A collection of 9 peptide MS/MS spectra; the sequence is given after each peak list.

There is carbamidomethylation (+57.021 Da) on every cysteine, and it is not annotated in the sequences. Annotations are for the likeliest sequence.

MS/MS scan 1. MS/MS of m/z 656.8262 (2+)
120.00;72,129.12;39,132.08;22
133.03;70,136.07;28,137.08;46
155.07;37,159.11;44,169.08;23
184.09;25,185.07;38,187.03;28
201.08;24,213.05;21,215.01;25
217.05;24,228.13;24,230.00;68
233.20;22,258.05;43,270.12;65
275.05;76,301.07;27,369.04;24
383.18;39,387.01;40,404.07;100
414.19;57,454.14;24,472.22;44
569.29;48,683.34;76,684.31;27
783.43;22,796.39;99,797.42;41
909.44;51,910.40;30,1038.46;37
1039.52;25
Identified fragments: {"133.03": "a(1)", "137.08": "y(1)-H2O", "155.07": "y(1)", "159.11": "W immonium", "258.05": "b(2)-NH3", "270.12": "y(2)", "275.05": "b(2)", "383.18": "y(3)", "387.01": "b(3)-NH3", "404.07": "b(3)", "569.29": "y(4)", "683.34": "y(5)", "684.31": "y(5) iso1", "796.39": "y(6)", "797.42": "y(6) iso1", "909.44": "y(7)", "910.40": "y(7) iso1", "1038.46": "y(8)", "1039.52": "y(8) iso1"}
Assignment: CNEIINWLDK(+8) [near certain, 99%]
Modifications: a heavy SILAC label on K10; Chemical formula: C51[13C]6H89N13[15N]2O18S; Error: +0.4 ppm; From protein: Heat shock cognate 71 kDa protein (HSPA8, P11142); Position in protein: 574-583

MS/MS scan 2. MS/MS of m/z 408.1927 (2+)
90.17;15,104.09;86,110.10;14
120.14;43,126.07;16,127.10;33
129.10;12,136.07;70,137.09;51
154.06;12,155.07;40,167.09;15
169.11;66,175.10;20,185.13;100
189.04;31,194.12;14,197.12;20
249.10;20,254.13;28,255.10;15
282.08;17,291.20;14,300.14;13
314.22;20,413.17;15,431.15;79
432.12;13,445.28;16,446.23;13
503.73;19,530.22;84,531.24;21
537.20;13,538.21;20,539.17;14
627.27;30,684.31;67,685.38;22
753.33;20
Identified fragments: {"167.09": "y(1)-H2O", "185.13": "y(1)", "189.04": "b(2)", "282.08": "y(2)-H2O", "300.14": "y(2)", "314.22": "y(5)^2", "413.17": "y(3)-H2O", "431.15": "y(3)", "432.12": "y(3) iso1", "530.22": "y(4)", "531.24": "y(4) iso1", "627.27": "y(5)", "684.31": "y(6)", "685.38": "y(6) iso1"}
Assignment: MGPVMDR(+10) [near certain, 99%]
Modifications: a heavy SILAC label on R7; Chemical formula: C26[13C]6H56N6[15N]4O10S2; Error: +0.4 ppm; From protein: Heterogeneous nuclear ribonucleoprotein M (HNRNPM, P52272); Position in protein: 544-550

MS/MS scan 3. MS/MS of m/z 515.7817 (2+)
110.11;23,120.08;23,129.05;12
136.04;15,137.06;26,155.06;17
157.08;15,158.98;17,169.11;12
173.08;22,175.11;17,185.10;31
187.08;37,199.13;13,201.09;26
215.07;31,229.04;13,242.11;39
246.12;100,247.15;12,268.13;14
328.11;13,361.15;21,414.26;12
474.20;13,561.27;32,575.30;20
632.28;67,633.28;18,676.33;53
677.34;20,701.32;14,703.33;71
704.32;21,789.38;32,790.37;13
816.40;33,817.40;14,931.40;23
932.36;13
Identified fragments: {"120.08": "F immonium", "185.10": "y(1)", "187.08": "a(2)", "215.07": "b(2)", "268.13": "y(2)-H2O", "328.11": "b(3)", "414.26": "y(3)", "561.27": "y(4)", "632.28": "y(5)", "633.28": "y(5) iso1", "703.33": "y(6)", "704.32": "y(6) iso1", "816.40": "y(7)", "817.40": "y(7) iso1", "931.40": "y(8)", "932.36": "y(8) iso1"}
Assignment: VDLAAFQTR(+10) [near certain, 99%]
Modifications: a heavy SILAC label on R9; Chemical formula: C39[13C]6H73N9[15N]4O14; Error: +0.6 ppm; From protein: mRNA export factor GLE1 (GLE1, Q53GS7); Position in protein: 274-282

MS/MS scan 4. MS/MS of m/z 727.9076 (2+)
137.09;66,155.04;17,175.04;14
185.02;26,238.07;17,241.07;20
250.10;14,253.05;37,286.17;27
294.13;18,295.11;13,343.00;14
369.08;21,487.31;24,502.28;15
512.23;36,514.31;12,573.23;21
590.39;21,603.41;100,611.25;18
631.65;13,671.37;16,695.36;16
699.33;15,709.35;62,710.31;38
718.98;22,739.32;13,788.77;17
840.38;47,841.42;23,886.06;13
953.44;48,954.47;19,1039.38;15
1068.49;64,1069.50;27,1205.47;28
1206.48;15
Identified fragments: {"185.02": "y(1)", "250.10": "b(2)", "286.17": "y(2)", "369.08": "b(3)-H2O", "502.28": "b(4)", "512.23": "y(4)", "603.41": "y(10)^2", "611.25": "y(5)", "671.37": "y(11)^2", "699.33": "b(6)-NH3", "718.98": "precursor-H2O^2", "739.32": "y(6)", "840.38": "y(7)", "841.42": "y(7) iso1", "953.44": "y(8)", "954.47": "y(8) iso1", "1068.49": "y(9)", "1069.50": "y(9) iso1", "1205.47": "y(10)", "1206.48": "y(10) iso1"}
Assignment: LK(+8)HDITQVPETR(+10) [near certain, 99%]
Modifications: a heavy SILAC label on K2 and a heavy SILAC label on R12; Chemical formula: C50[13C]12H105N13[15N]6O20; Error: -0.1 ppm; From protein: Zinc finger protein 655 (ZNF655, Q8N720); Position in protein: 76-87

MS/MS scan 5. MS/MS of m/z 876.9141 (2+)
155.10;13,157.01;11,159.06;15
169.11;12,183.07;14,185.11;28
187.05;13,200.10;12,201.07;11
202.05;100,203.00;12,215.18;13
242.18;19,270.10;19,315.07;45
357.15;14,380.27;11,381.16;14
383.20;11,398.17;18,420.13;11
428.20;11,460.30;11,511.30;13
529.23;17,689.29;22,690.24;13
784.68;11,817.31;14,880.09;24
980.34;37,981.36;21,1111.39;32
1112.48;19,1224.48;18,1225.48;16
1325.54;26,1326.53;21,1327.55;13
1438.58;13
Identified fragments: {"155.10": "y(1)", "185.11": "b(2)-NH3", "202.05": "b(2)", "270.10": "y(2)", "315.07": "b(3)", "381.16": "y(3)-NH3", "398.17": "y(3)", "428.20": "b(4)", "511.30": "b(5)-H2O", "529.23": "y(4) or b(5)", "689.29": "y(5)", "690.24": "y(5) iso1", "817.31": "y(6)", "980.34": "y(7)", "981.36": "y(7) iso1", "1111.39": "y(8)", "1112.48": "y(8) iso1", "1224.48": "y(9) or b(10)", "1325.54": "y(10)", "1326.53": "y(10) iso1", "1438.58": "y(11)"}
Assignment: SNILTLMYQCMQDK(+8) [near certain, 99%]
Modifications: a heavy SILAC label on K14; Chemical formula: C67[13C]6H121N17[15N]2O24S3; Error: +0.0 ppm; From protein: Transportin-1 (TNPO1, Q92973); Position in protein: 674-687

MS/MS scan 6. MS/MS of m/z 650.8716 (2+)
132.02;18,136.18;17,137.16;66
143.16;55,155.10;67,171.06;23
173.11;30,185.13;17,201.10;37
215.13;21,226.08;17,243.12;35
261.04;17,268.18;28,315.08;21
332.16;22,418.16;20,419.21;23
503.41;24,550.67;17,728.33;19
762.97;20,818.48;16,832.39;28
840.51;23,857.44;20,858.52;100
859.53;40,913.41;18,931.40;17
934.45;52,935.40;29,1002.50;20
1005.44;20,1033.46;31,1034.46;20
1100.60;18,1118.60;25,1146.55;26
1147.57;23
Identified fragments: {"137.16": "y(1)-H2O", "155.10": "y(1)", "173.11": "a(2)", "201.10": "b(2)", "268.18": "y(2)", "315.08": "b(3)", "840.51": "y(7)-H2O", "858.52": "y(7)", "859.53": "y(7) iso1", "934.45": "b(8)", "935.40": "b(8) iso1", "1033.46": "b(9)", "1034.46": "b(9) iso1", "1100.60": "y(9)", "1118.60": "a(10)", "1146.55": "b(10)", "1147.57": "b(10) iso1"}
Assignment: AENQPIR(+10)DVLK(+8) [near certain, 99%]
Modifications: a heavy SILAC label on R7 and a heavy SILAC label on K11; Chemical formula: C43[13C]12H95N11[15N]6O18; Error: +1.6 ppm; From protein: Leucine-rich PPR motif-containing protein, mitochondrial (LRPPRC, P42704); Position in protein: 673-683

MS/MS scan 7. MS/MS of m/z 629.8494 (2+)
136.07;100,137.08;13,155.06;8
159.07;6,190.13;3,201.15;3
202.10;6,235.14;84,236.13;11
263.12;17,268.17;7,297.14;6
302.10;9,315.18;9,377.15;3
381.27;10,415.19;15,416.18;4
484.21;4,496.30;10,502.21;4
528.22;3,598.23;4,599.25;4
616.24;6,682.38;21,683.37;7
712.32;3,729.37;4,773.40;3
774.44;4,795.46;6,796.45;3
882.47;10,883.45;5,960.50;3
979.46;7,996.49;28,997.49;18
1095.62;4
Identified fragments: {"155.06": "y(1)", "159.07": "W immonium", "235.14": "a(2)", "263.12": "b(2)", "268.17": "y(2)", "377.15": "b(3)", "381.27": "y(3)", "496.30": "y(4)", "682.38": "y(5)", "683.37": "y(5) iso1", "795.46": "y(6)", "796.45": "y(6) iso1", "882.47": "y(7)", "883.45": "y(7) iso1", "979.46": "y(8)-NH3", "996.49": "y(8)", "997.49": "y(8) iso1", "1095.62": "y(9)"}
Assignment: YVNSIWDLLK(+8) [near certain, 99%]
Modifications: a heavy SILAC label on K10; Chemical formula: C54[13C]6H91N11[15N]2O16; Error: -0.5 ppm; From protein: Cullin-3 (CUL3, Q13618); Position in protein: 29-38

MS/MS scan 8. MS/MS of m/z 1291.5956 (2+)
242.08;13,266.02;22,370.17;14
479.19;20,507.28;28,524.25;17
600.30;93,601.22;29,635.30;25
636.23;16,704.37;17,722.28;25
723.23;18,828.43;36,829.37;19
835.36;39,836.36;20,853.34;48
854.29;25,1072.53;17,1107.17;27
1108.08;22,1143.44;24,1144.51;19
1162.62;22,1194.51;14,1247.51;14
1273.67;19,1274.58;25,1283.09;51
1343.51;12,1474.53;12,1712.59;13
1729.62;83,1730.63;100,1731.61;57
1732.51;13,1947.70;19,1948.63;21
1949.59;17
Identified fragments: {"242.08": "b(2)", "370.17": "b(3)", "479.19": "a(4)", "507.28": "b(4)", "600.30": "y(6)", "601.22": "y(6) iso1", "635.30": "b(5)", "704.37": "b(6)-H2O", "722.28": "b(6)", "828.43": "y(8)", "829.37": "y(8) iso1", "835.36": "b(7)-H2O", "853.34": "b(7)", "854.29": "b(7) iso1", "1072.53": "y(10)", "1107.17": "y(21)^2", "1143.44": "y(11)", "1144.51": "y(11) iso1", "1343.51": "y(13)", "1474.53": "y(14)", "1729.62": "y(17)", "1730.63": "y(17) iso1", "1947.70": "y(19)", "1948.63": "y(19) iso1"}
Assignment: LQQHQSMPGTMAEAEDLDGGTLSR(+10) [near certain, 99%]
Modifications: a heavy SILAC label on R24; Chemical formula: C98[13C]6H170N28[15N]4O40S2; Error: -0.4 ppm; From protein: Exocyst complex component 1 (EXOC1, Q9NV70); Position in protein: 539-562

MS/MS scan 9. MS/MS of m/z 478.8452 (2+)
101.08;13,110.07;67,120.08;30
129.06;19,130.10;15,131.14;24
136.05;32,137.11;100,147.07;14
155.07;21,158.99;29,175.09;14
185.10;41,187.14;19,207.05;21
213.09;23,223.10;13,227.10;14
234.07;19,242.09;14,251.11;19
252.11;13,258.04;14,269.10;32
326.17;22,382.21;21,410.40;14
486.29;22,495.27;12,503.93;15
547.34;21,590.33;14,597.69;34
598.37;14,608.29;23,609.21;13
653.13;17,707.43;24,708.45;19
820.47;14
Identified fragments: {"137.11": "y(1)-H2O", "155.07": "y(1)", "251.11": "y(2)-H2O", "269.10": "y(2)", "382.21": "y(3)", "495.27": "y(4)", "608.29": "y(5)", "707.43": "y(6)", "820.47": "y(7)"}
Assignment: K(+8)LVLILNK(+8) [near certain, 99%]
Modifications: a heavy SILAC label on K1 and a heavy SILAC label on K8; Chemical formula: C33[13C]12H85N7[15N]4O10; Error: -0.7 ppm; From protein: Guanine nucleotide-binding protein-like 3 (GNL3, Q9BVP2); Position in protein: 172-179

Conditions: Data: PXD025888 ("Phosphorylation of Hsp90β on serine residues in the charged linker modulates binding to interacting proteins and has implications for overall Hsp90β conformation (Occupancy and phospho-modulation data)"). The specimen is from Homo sapiens. The mass spectrometer used for acquisition was Orbitrap Fusion. Fragment m/z values are accurate only to about 0.5.